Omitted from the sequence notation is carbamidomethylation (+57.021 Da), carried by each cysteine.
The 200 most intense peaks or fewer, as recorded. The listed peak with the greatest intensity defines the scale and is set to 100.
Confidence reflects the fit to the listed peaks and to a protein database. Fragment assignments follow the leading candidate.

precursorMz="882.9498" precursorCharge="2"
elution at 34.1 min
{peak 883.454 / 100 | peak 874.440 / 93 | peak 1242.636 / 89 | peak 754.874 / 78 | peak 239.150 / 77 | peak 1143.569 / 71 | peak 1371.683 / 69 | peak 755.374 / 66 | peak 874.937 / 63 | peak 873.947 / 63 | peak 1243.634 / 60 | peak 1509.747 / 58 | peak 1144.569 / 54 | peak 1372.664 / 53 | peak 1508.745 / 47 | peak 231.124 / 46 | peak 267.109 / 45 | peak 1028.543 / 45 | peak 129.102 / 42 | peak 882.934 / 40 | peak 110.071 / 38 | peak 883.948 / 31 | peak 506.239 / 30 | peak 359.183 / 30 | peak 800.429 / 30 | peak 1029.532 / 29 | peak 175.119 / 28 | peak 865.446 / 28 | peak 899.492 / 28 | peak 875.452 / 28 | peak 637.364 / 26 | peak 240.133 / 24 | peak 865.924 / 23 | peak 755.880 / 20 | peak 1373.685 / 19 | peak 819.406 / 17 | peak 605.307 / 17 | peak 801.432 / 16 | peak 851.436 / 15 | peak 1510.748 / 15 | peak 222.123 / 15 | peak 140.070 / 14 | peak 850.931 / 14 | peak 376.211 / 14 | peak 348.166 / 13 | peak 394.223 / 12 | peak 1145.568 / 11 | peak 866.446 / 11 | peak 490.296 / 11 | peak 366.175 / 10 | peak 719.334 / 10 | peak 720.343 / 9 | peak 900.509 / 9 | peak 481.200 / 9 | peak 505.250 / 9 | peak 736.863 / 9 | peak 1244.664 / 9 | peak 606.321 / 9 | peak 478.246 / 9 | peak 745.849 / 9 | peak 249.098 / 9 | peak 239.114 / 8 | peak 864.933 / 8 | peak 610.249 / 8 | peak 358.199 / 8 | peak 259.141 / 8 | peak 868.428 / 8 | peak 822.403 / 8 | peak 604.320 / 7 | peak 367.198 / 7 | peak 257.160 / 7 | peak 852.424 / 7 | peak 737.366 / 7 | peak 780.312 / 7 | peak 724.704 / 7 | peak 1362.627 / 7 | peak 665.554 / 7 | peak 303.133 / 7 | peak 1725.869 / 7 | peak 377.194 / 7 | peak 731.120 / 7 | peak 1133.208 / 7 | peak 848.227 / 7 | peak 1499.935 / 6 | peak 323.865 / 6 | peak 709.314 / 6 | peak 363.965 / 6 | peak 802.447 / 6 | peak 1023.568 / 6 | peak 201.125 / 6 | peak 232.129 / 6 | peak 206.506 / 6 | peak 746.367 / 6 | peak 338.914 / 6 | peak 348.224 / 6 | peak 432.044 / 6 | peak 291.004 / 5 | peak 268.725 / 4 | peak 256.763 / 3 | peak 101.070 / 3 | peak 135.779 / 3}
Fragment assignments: 101.070 = a(1) | 110.071 = imm. H | 175.119 = y(1) | 239.114 = internal HE-CO | 239.150 = b(2)-H2O | 240.133 = b(2)-NH3 | 249.098 = internal HE-H2O | 257.160 = b(2) | 259.141 = y(2)-NH3 | 267.109 = internal HE | 348.166 = internal HEV-H2O | 366.175 = internal HEV | 376.211 = b(3)-H2O | 377.194 = b(3)-NH3 | 394.223 = b(3) | 490.296 = y(4) | 505.250 = b(4)-H2O | 506.239 = b(4)-NH3 | 604.320 = b(5)-H2O | 605.307 = b(5)-NH3 | 637.364 = y(5) | 736.863 = b(12)-NH3++ | 737.366 = b(12)-NH3++ isotope | 746.367 = y(12)-NH3++ | 754.874 = y(12)++ | 755.374 = y(12)++ isotope | 755.880 = y(12)++ 2nd isotope | 800.429 = y(6) | 801.432 = y(6) isotope | 873.947 = p-H2O++ | 874.440 = p-NH3++ | 874.937 = p-NH3++ isotope | 899.492 = y(7) | 1028.543 = y(8) | 1143.569 = y(9) | 1144.569 = y(9) isotope | 1145.568 = y(9) 2nd isotope | 1242.636 = y(10) | 1243.634 = y(10) isotope | 1371.683 = y(11) | 1508.745 = y(12) | 1509.747 = y(12) isotope | 1510.748 = y(12) 2nd isotope
Interpretation: QKHEVDEVYFTLTR
Chance of being right: 99%
PTMs: none | Molecular formula: C79H121N21O25 | Precursor error: +0.5 ppm | Matched intensity: 63% | Cleavages seen: 10 of 13

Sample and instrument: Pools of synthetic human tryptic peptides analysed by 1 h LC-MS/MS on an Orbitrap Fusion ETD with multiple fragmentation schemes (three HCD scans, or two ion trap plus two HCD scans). Sample conditions: run type: standard. The data were collected using HCD fragmentation. Source: synthetic peptides.